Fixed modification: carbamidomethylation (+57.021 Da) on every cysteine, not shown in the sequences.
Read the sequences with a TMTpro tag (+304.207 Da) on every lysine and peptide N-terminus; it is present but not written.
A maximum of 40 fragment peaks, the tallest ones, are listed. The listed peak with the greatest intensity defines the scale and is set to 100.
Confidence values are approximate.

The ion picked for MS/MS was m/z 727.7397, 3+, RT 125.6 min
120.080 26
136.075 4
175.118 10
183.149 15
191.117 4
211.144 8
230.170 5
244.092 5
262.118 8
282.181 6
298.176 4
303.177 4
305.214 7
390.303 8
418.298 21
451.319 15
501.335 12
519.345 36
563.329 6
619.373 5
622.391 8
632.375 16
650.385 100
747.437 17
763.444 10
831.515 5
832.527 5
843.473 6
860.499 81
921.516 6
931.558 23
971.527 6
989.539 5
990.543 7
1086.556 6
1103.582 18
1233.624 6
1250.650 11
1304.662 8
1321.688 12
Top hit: ITMPIAFNEPLSFLQR
Estimated confidence: very high
Mods: only the fixed ones | Monoisotopic mass: 2180.1988 Da | Bond coverage: 13 of 15 | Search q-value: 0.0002 | Observed mass: 2180.197 Da | Order taken from the database: L11-S12, F13-L14
Peak annotations:
y1	175.118
y2	303.177
y4	563.329
y6	763.444
y7	860.499
y8	989.539
y9	1103.582
y10	1250.650
y11	1321.688
b1	418.298
b2	519.345
b3	650.385
b4	747.437
b6	931.558
y7-NH3	843.473
y8-H2O	971.527
y9-NH3	1086.556
y10-NH3	1233.624
y11-NH3	1304.662
b2-H2O	501.335
b3-H2O	632.375
a1	390.303
a3	622.391
internal-PI-CO	183.149
internal-PI	211.144
internal-NE	244.092
internal-FN	262.118
internal-PIA	282.181
internal-PLS	298.176
imm(F)	120.080
whole tag	305.214

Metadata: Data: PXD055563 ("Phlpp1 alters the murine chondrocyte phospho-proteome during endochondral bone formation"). Species sampled: Mus musculus. Sample details: material: chondrocytes; extract: total protein (unenriched); fraction: 10. Cleavage enzyme: trypsin. Run on Orbitrap Fusion Lumos.